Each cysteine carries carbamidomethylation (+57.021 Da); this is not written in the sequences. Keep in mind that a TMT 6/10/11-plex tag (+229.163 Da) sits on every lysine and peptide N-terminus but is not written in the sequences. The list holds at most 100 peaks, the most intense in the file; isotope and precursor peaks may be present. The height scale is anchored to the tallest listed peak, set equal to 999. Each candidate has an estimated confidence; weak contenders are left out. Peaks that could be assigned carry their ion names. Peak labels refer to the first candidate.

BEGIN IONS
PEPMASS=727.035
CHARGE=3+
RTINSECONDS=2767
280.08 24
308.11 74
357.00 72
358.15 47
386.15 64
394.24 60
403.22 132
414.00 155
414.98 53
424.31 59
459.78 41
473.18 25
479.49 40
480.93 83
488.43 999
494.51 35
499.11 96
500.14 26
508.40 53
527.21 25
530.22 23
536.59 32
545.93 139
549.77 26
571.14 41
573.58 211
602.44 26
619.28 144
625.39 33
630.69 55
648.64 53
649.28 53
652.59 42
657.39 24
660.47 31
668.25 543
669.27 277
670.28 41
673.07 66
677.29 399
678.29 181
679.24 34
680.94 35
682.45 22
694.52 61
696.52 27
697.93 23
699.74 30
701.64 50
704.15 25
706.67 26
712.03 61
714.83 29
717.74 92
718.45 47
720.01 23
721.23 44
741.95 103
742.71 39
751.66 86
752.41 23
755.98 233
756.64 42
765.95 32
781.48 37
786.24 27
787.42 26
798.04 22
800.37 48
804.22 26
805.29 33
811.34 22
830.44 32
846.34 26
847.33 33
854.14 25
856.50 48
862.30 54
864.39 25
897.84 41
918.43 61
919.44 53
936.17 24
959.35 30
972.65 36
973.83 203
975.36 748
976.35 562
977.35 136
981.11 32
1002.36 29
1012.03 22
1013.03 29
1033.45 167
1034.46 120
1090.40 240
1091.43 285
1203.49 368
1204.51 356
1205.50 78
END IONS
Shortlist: no reliable match
Observed mass: 2178.083 Da

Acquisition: The sample was obtained from Homo sapiens. Protease: trypsin. Precursors were fragmented using CID; instrument: Orbitrap Fusion. MS2 resolution: low (0.5 m/z tolerance).